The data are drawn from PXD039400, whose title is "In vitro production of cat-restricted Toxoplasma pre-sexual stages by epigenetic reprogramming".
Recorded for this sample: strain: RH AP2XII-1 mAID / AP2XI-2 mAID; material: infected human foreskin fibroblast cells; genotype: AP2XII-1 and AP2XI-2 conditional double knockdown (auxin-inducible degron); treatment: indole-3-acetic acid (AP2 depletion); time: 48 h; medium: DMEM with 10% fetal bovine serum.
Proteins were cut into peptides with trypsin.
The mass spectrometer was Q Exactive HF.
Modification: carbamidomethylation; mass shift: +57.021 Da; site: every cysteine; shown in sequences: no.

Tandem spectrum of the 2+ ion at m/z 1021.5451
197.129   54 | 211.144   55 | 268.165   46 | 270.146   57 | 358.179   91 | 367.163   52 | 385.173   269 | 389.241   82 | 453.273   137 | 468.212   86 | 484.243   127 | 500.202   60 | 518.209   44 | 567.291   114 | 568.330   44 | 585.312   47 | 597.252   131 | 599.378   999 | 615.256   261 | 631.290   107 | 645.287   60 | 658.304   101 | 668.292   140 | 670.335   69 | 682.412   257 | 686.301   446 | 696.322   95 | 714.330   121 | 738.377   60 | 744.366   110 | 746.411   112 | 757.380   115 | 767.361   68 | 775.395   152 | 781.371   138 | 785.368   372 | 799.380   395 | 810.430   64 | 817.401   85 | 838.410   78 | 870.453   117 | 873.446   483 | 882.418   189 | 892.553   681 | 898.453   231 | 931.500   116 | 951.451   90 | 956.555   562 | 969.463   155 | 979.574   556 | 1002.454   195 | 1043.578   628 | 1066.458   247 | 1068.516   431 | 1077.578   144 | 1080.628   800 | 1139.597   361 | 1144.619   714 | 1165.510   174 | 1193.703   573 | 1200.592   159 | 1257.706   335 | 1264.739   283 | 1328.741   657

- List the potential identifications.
  VPATDTEALTSPLM[Oxidation]PLLEK [secure, 99%]

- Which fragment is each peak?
  b2	197.13
b3	268.17
int(PAT)	270.15
int(PLM[Oxidation])	358.18
int(PATD)	385.17
y3	389.24
int(PLLE)	453.27
b5	484.24
y5	599.38
y6-CH4SO	682.41
b7-H2O	696.32
b7	714.33
y6	746.41
b8-H2O	767.36
b8	785.37
a9	870.45
y8-CH4SO	892.55
b9	898.45
y8	956.56
y9	1043.58
b11-H2O	1068.52
y10-CH4SO	1080.63
y10	1144.62
y11	1257.71
y12	1328.74

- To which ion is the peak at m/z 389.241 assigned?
  Identity of m/z 389.241: y3 - the last 3 residues (LEK), charge 1+.

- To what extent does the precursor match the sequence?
  m/z (calc) = 1021.5399; error = +5.1 ppm.